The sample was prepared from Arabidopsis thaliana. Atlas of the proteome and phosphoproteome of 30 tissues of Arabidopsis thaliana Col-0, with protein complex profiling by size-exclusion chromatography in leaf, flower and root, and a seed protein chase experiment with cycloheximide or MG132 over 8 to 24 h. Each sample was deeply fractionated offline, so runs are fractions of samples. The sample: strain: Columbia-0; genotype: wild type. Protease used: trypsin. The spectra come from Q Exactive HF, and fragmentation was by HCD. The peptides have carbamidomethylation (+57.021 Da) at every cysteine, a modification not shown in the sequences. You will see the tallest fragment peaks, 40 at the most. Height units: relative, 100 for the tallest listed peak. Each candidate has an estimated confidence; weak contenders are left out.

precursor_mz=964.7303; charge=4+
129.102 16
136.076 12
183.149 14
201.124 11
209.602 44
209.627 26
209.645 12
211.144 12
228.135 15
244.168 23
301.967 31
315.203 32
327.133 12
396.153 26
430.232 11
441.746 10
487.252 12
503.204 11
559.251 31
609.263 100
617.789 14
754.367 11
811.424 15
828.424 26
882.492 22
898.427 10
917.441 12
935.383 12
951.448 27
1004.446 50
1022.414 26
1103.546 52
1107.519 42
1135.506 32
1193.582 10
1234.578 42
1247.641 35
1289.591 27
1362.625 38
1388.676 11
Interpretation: HADGDIPNDSLVQPSPSLPDKEIEVVVSENLMDAPK
P(correct): 0.90
Alternatives: none close
Modified residues: none
Formula: C166H267N43O60S
Theoretical neutral mass: 3854.8884 Da
Mass error: +1.0 ppm
Explained intensity: 59%
Bond coverage: 11 of 35
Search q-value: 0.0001
Neutral mass: 3854.892 Da
Interpreted peaks: 609.263: b6+, 1103.546: y10+, 1234.578: b12+, 1362.625: b13+, 1247.641: y23++, 315.203: y3+, 1135.506: b11+, 559.251: b11-H2O++, 828.424: y15-NH3++, 1022.414: b10+, 244.168: y2+, 129.102: y1-H2O+, 228.135: int(VQ), 617.789: b12++, 183.149: int(IP-CO), 935.383: b9+, 327.133: int(PND), 211.144: int(IP), 917.441: y8+, 503.204: b10-NH3++, 430.232: y4+, 201.124: int(SL)